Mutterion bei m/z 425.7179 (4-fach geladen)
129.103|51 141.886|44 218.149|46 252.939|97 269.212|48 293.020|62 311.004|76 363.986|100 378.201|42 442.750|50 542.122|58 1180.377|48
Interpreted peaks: 218.149: y2; 129.103: b2^2+
Sequence: KKEVVNNEEAEPDAK, probability 60%; or other, probability 40%

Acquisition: Biological source: Nematostella vectensis. The sample was digested using trypsin. Instrument for these spectra: Q Exactive. The peak lists were processed by MaxQuant, which moves fragments of known charge to their 1+ m/z.